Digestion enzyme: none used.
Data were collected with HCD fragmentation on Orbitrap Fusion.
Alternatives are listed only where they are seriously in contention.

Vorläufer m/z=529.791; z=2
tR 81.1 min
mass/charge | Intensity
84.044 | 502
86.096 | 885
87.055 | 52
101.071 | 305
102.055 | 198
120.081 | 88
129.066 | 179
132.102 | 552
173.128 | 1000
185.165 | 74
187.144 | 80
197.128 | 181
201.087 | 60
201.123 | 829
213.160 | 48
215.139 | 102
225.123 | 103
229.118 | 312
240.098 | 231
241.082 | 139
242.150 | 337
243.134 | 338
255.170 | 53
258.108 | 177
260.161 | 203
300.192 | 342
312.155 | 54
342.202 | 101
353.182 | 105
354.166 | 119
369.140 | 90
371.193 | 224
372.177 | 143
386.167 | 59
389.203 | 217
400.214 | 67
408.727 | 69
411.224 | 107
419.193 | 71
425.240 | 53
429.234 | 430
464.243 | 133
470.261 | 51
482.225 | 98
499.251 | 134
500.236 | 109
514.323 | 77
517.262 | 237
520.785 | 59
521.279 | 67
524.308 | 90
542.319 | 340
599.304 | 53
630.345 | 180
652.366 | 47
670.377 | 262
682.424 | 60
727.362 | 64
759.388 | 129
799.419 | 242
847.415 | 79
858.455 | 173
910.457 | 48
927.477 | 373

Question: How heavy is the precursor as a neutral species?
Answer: It is 1057.567 Da, since (m/z − 1.00728) × 2 gives that value.

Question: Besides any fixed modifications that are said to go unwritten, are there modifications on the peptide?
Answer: None.

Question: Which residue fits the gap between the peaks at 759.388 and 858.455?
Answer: With a residue mass of 99.068, valine (V) matches the gap of 99.067.

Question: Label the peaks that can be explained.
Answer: y1 = 132.102; y2 = 260.161; y3 = 389.203; y4 = 517.262; y5 = 630.345; y6 = 759.388; y7 = 858.455; b2 = 201.123; b3 = 300.192; b4 = 429.234; b5 = 542.319; b6 = 670.377; b7 = 799.419; b8 = 927.477; y2-H2O = 242.150; y2-NH3 = 243.134; y3-H2O = 371.193; y3-NH3 = 372.177; y4-H2O = 499.251; y4-NH3 = 500.236; b4-H2O = 411.224; b5-H2O = 524.308; b6-H2O = 652.366; b8-NH3 = 910.457; a2 = 173.128; a5 = 514.323; precursor-H2O^2 = 520.785; precursor-NH3^2 = 521.279; LV-CO internal = 185.165; LV internal = 213.160; VE internal = 229.118; QE-H2O internal = 240.098; QE internal = 258.108; LVE internal = 342.202; QEQ internal = 386.167; VELQ internal = 470.261; Imm-E-H2O = 84.044; Imm-L/I = 86.096; Imm-Q = 101.071; Imm-E = 102.055

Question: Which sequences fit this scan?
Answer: SLVELQEQL - 0.99

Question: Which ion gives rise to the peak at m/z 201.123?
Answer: What appears at m/z 201.123 is b2, namely the first 2 residues (SL), charge 1+.

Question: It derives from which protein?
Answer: Dysbindin (DTNBP1, Q96EV8), residues 93 to 101.

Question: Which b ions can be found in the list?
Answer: b2, b3, b4, b5, b6, b7 and b8.

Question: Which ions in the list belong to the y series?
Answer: y1, y2, y3, y4, y5, y6 and y7.